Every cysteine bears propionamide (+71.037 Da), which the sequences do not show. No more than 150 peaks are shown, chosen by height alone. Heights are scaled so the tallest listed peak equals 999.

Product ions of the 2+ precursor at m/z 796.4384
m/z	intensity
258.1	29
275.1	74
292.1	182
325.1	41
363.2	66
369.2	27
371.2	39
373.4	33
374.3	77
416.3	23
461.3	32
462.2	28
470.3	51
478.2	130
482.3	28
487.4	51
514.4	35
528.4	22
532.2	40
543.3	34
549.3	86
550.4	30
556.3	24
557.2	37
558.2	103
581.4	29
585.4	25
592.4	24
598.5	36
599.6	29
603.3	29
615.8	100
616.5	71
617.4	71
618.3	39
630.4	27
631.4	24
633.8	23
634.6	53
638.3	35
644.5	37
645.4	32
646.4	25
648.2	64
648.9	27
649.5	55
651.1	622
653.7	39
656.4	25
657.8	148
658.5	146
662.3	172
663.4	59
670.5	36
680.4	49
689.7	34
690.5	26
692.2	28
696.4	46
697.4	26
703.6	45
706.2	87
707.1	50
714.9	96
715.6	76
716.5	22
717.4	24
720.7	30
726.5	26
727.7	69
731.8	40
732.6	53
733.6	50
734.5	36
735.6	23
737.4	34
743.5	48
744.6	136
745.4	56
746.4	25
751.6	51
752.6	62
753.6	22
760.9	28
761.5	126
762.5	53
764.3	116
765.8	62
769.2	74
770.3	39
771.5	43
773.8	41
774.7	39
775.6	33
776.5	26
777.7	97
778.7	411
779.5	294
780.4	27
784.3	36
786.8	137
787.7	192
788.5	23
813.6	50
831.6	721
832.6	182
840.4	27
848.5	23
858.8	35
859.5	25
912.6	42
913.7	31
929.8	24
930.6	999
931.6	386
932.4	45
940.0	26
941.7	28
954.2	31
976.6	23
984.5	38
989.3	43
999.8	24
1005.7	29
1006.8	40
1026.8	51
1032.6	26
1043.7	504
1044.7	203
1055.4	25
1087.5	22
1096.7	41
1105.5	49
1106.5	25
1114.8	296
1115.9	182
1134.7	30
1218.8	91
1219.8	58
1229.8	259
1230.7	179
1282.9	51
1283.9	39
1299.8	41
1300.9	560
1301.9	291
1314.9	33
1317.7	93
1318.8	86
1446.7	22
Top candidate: YQADAIVSQEIVKK (prob. 99%)
Modifications: none | Precursor error: +0.3 ppm | Bond coverage: 11 of 13 | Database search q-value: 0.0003 | Measured neutral mass: 1590.862 Da | Order not fixed by the main ion series: Y1-Q2
Ion assignments: 930.6 (y8), 831.6 (y7), 651.1 (y12^2), 1300.9 (y12), 1043.7 (y9), 931.6 (y8 M+1), 1114.8 (y10), 1301.9 (y12 M+1), 1229.8 (y11), 1044.7 (y9 M+1), 787.7 (p-18^2), 292.1 (b2), 1115.9 (y10 M+1), 832.6 (y7 M+1), 1230.7 (y11 M+1), 662.3 (b6), 744.6 (y6), 478.2 (b4), 761.5 (b7), 558.2 (y10^2), 1317.7 (b12), 1218.8 (b11), 706.2 (y13-18^2), 549.3 (b5), 1318.8 (b12 M+1), 374.3 (y3), 616.5 (y5), 363.2 (b3), 663.4 (b6 M+1), 1219.8 (b11 M+1), 745.4 (y6 M+1), 762.5 (b7 M+1), 487.4 (y4), 1105.5 (b10), 743.5 (b7-18), 912.6 (y8-18), 1096.7 (y10-18), 532.2 (b5-17), 598.5 (y5-18), 461.3 (b4-17), 550.4 (b5 M+1), 726.5 (y6-18), 1106.5 (b10 M+1), 976.6 (b9), 848.5 (b8)

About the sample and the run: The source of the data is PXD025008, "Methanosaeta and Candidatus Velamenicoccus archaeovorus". The protein sample was treated with trypsin for digestion. The fragmentation method was CID, and the measurements were made on LTQ Orbitrap Velos. Fragment masses are of low resolution, good to about 0.5 m/z.